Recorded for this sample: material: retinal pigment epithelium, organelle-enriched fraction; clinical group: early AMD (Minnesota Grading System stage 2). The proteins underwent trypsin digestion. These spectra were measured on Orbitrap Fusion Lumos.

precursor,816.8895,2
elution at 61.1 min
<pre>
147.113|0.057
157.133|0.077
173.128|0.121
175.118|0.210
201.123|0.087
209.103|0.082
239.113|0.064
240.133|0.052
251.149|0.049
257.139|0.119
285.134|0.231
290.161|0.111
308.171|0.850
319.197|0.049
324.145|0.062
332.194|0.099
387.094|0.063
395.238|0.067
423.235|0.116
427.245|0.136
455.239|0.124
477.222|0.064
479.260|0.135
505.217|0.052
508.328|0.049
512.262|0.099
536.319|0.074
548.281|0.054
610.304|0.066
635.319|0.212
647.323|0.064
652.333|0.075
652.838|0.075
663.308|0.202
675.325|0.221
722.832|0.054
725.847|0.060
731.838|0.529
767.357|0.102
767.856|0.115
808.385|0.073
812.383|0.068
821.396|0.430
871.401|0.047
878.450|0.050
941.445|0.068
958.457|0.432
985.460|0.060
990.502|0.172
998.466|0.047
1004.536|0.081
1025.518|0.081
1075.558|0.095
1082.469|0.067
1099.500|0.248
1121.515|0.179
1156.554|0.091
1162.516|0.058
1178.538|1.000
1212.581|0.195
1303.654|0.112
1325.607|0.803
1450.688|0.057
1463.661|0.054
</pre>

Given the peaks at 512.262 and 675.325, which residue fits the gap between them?
The separation is 163.063, consistent with tyrosine (Y) at residue mass 163.063.

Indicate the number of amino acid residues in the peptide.
A total of 13 residues.

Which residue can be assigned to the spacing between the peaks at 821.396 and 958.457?
The residue matching the gap of 137.061 is histidine (H), residue mass 137.059.

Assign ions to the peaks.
{"y1 +R": 175.118, "y4 +LME": 548.281, "y5 +S": 635.319, "y6 +W": 821.396, "y7 +H": 958.457, "y8 +Y": 1121.515, "y9 +G": 1178.538, "y10 +F": 1325.607, "y10 2+": 663.308, "y11 2+ +H": 731.838, "y12 2+ +A": 767.357, "b3 +VAH": 308.171, "b4 +F": 455.239, "b5 +G": 512.262, "b6 +Y": 675.325, "b7 +H": 812.383, "b8 +W": 998.466, "y11-H2O 2+": 722.832, "b3-H2O": 290.161, "a4": 427.245, "internal SL-CO": 173.128, "internal SL": 201.123, "internal AH": 209.103, "internal HF-CO": 257.139, "internal HF": 285.134, "internal HW": 324.145, "internal HFGY": 505.217, "y12 2+ isotope": 767.856}

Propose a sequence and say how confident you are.
VAHFGYHWSLMER, probability 0.99

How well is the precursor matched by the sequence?
The deviation from the calculated m/z of 816.8906 is -1.4 ppm.

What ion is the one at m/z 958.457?
m/z 958.457 is assigned as y7, that is, the last 7 residues (HWSLMER), charge 1+.

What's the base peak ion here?
m/z 1178.538 is due to y9, that is, the last 9 residues (GYHWSLMER), charge 1+.